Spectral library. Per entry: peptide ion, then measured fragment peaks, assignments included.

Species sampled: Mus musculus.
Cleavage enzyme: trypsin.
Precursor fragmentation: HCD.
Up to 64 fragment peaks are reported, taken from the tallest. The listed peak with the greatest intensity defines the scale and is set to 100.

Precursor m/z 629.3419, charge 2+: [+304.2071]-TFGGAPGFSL
110.0710	12	?
120.0805	54	F immonium
136.0755	2	?
155.0811	36	PG internal
173.1281	10	?
175.1184	4	?
181.5908	2	?
181.5973	23	?
201.1228	7	y2-H2O
207.1122	6	FS-CO internal
219.1334	24	y2
230.1697	8	?
233.1794	3	?
235.1071	10	FS internal
272.1712	6	?
274.1544	16	?
292.1282	6	GFS internal
302.1491	22	PGF internal
305.2136	9	intact tag
305.6787	5	?
334.1898	2	?
348.1908	3	y3-H2O
361.1859	5	?
362.2353	3	?
366.2015	4	y3
369.7079	3	?
371.1703	13	?
378.2659	4	a1
389.1809	15	PGFS internal
405.2121	3	y4-H2O
406.2610	26	b1
407.7031	3	?
418.2973	3	?
443.2394	3	?
451.3187	12	?
457.2375	10	?
497.2761	2	?
499.7819	2	?
502.2642	6	y5-H2O
513.7790	3	?
520.2748	21	y5
525.3340	2	a2
529.7372	4	?
535.3178	3	b2-H2O
553.3286	8	b2
564.4012	5	?
601.3643	2	?
610.3504	13	b3
624.8528	2	?
635.2875	3	?
635.7858	5	?
639.3759	8	a4
667.3710	80	b4
681.3318	2	?
710.4130	58	a5
737.4080	3	?
738.4076	100	b5
758.3441	4	?
776.4085	6	?
835.4606	3	b6
864.4844	2	a7
892.4807	27	b7
1011.5544	5	a8
1039.5454	3	b8
Confidence: 0.99

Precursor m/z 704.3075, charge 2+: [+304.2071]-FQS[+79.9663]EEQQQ
147.0761	54	y1
181.5956	16	?
195.0760	6	?
212.1026	7	?
213.0866	6	?
223.0710	13	?
230.1698	5	?
233.1797	5	?
239.1134	15	?
240.0975	57	?
241.0815	43	?
257.1240	76	y2-H2O
258.1080	59	y2-NH3
275.1347	9	y2
282.1081	7	?
305.2139	14	intact tag
310.1029	6	?
325.1845	11	?
351.1293	17	?
352.1134	13	?
367.1950	35	?
368.1559	15	?
369.1399	18	?
375.7084	60	?
381.1925	14	?
385.1823	11	y3-H2O
386.1662	6	y3-NH3
389.7059	31	?
424.2872	22	a1
431.7164	4	?
445.2220	9	?
445.7136	13	?
452.2821	100	b1
453.7348	11	?
454.2270	21	?
462.1617	5	?
462.7395	4	?
469.3085	5	?
480.1716	5	?
509.2507	7	?
552.3458	7	a2
580.3403	50	b2
597.3671	6	?
631.3519	4	?
632.3348	8	?
649.3617	40	b3-H3PO4
750.4089	24	?
761.3775	9	?
778.4038	70	b4-H3PO4
796.4141	4	?
879.4508	29	?
889.4337	4	?
890.4197	6	?
907.4459	78	b5-H3PO4
924.4713	14	?
925.4557	10	?
977.4259	5	a5
1005.4218	11	b5
1007.5089	19	?
1017.4967	4	?
1035.5039	38	b6-H3PO4
1052.5303	7	?
1135.5670	4	?
1163.5609	6	b7-H3PO4
Confidence: 0.99